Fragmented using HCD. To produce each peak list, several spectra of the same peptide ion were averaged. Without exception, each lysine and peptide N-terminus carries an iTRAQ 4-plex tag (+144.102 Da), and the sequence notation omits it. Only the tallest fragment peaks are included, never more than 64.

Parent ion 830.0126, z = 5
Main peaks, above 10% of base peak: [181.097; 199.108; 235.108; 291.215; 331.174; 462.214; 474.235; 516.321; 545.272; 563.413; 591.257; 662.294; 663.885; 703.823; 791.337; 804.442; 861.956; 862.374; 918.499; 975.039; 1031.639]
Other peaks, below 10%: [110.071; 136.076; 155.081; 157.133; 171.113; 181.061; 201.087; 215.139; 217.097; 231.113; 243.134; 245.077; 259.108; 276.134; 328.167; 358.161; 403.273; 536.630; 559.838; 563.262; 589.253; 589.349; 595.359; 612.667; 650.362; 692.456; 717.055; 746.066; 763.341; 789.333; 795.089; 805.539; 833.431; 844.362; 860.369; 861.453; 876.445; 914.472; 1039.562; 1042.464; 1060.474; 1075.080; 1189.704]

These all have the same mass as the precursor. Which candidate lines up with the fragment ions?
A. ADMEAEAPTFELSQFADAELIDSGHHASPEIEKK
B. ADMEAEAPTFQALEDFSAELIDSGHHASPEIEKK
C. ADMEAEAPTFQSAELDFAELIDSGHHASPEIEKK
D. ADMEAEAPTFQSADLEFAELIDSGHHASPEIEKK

Option B: ADMEAEAPTFQALEDFSAELIDSGHHASPEIEKK.

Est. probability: 99%
Ions assigned: 291.215 [y1 +K]; 563.413 [y2 +K]; 692.456 [y3 +E]; 805.539 [y4 +I]; 403.273 [y4++]; 1031.639 [y6 +PE]; 516.321 [y6++]; 559.838 [y7++ +S]; 1189.704 [y8 +A]; 595.359 [y8++]; 663.885 [y9++ +H]; 804.442 [y12++ +SGH]; 536.630 [y12+++]; 861.956 [y13++ +D]; 918.499 [y14++ +I]; 612.667 [y14+++]; 975.039 [y15++ +L]; 650.362 [y15+++]; 1039.562 [y16++ +E]; 1075.080 [y17++ +A]; 717.055 [y17+++]; 746.066 [y18+++ +S]; 795.089 [y19+++ +F]; 833.431 [y20+++ +D]; 876.445 [y21+++ +E]; 331.174 [b2 +AD]; 462.214 [b3 +M]; 591.257 [b4 +E]; 662.294 [b5 +A]; 791.337 [b6 +E]; 862.374 [b7 +A]; 1060.474 [b9 +PT]; 844.362 [b7-H2O]; 1042.464 [b9-H2O]; 563.262 [a4]; 763.341 [a6]; 171.113 [int. PT-CO]; 181.097 [int. PT-H2O]; 199.108 [int. PT]; 201.087 [int. EA]; 215.139 [int. LE-CO]; 217.097 [int. FS-H2O]; 235.108 [int. FS]; 243.134 [int. LE]; 245.077 [int. ED]; 276.134 [int. FQ]; 358.161 [int. LED]; 474.235 [int. PTFQ]; 545.272 [int. PTFQA]; 110.071 [imm(H)]